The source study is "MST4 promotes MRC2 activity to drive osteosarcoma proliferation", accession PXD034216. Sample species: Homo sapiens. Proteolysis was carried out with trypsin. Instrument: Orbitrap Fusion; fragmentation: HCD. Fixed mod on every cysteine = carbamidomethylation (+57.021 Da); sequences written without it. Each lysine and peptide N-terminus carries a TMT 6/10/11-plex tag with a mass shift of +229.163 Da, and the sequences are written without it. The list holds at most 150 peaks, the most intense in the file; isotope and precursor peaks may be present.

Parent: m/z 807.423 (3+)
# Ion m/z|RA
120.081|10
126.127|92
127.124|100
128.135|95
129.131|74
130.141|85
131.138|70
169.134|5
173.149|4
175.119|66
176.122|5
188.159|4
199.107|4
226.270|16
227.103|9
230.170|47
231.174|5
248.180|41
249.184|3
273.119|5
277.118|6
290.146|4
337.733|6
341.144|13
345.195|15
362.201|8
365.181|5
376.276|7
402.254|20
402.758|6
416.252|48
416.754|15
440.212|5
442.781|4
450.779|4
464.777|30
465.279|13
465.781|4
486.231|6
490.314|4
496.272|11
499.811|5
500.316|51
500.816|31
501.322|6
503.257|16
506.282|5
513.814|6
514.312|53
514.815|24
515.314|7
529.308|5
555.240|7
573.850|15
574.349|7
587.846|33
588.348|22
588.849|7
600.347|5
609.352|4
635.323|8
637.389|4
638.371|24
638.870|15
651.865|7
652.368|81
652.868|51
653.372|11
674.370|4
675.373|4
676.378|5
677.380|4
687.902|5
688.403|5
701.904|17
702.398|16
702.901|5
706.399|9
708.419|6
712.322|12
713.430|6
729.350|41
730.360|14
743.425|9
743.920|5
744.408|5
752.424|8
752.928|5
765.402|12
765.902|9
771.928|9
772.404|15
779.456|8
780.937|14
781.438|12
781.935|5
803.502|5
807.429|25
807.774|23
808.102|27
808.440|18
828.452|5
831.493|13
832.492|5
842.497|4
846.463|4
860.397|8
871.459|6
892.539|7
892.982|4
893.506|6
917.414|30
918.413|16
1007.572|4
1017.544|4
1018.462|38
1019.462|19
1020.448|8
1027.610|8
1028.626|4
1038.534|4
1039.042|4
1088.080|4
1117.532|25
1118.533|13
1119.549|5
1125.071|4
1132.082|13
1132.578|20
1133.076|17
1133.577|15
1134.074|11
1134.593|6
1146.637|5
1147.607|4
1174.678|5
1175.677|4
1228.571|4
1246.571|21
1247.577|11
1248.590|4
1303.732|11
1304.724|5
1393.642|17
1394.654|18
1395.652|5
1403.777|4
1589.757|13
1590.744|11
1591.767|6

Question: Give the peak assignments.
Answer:
tag reporter	127.124
tag reporter	128.135
tag reporter	126.127
tag reporter	130.141
b7++	652.368
tag reporter	129.131
tag reporter	131.138
y1	175.119
b5++	514.312
b7++ isotope	652.868
b3++	416.252
intact tag	230.170
y6	729.350
y9	1018.462
b6++	587.846
b4++	464.777
y8	917.414
y10	1117.532
b5++ isotope	514.815
b6++ isotope	588.348
y11	1246.571
y9 isotope	1019.462
y12 isotope	1394.654
y12	1393.642
b8++	701.904
y8 isotope	918.413
y4	503.257
b3++ isotope	416.754
b1	345.195
y6 isotope	730.360
b10++	780.937
y14	1589.757
b4++ isotope	465.279
y10 isotope	1118.533
b3	831.493
PEN internal	341.144
y6-NH3	712.322
b10++ isotope	781.438
b7++ 2nd isotope	653.372
y11 isotope	1247.577
b7	1303.732
immonium F	120.081
b10-H2O++	771.928
b9-H2O++	743.425
EP internal	227.103
b9++	752.424
y7	860.397
b5	1027.610
b5++ 2nd isotope	515.314
PENVD internal	555.240
b6++ 2nd isotope	588.849
FE internal	277.118
y4-NH3	486.231
y6++	365.181
b3 isotope	832.492
b6	1174.678
b10++ 2nd isotope	781.935
b9++ isotope	752.928
b7 isotope	1304.724
y1 isotope	176.122
intact tag isotope	231.174
PENV internal	440.212
y2-NH3	273.119
y12 2nd isotope	1395.652
b9-H2O++ isotope	743.920
a3	803.502
y11-H2O	1228.571
y16++ isotope	1039.042
b11++	846.463
b6 isotope	1175.677
y2	290.146
b4++ 2nd isotope	465.781
y16++	1038.534
y11 2nd isotope	1248.590
EP-CO internal	199.107

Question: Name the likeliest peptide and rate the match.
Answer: DKEPVFEVTGMPENVDR
ID confidence: near certain

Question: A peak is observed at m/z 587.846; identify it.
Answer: Peak at m/z 587.846, assigned b6++: the first 6 residues (DKEPVF), charge 2+.

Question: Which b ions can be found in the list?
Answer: b1, b3, b4, b5, b6, b7, b8, b9, b10 and b11.